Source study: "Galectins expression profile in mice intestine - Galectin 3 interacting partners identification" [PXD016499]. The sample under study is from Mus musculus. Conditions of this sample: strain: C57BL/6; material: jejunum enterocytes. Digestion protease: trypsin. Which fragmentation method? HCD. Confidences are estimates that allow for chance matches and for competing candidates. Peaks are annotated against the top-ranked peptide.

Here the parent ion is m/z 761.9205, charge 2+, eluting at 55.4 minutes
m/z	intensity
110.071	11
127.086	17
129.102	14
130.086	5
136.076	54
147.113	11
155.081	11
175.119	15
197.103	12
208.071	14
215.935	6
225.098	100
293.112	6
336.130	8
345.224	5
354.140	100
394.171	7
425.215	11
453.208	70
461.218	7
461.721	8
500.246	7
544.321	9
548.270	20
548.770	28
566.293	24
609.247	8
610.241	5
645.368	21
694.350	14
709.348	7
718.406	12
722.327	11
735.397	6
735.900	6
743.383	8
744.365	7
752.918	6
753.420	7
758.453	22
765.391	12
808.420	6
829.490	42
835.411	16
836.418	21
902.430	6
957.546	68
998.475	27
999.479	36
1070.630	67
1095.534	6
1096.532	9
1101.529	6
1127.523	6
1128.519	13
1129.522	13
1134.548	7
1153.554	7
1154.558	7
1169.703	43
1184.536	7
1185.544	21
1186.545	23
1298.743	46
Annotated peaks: 175.119 = y1, 345.224 = y3, 544.321 = y5, 645.368 = y6, 758.453 = y7, 829.490 = y8, 957.546 = y9, 1070.630 = y10, 1169.703 = y11, 1298.743 = y12, 718.406 = y13^2, 225.098 = b2, 354.140 = b3, 453.208 = b4, 566.293 = b5, 694.350 = b6, 765.391 = b7, 336.130 = b3-H2O, 197.103 = a2, 425.215 = a4, 752.918 = prec-H2O^2, 110.071 = imm. H, 753.420 = prec-H2O^2 M+1
Call: SHEVIQALTAQGIR [secure, 99%]
Modifications: none; Molecular formula: C65H111N21O21; Monoisotopic mass: 1521.8263 Da; Explained intensity: 59%; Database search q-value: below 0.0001; Protein: N-acetylglucosamine-6-phosphate deacetylase (Amdhd2, Q8JZV7); Taxon: Mus musculus; Stretches of unproven order: A10-Q11, G12-I13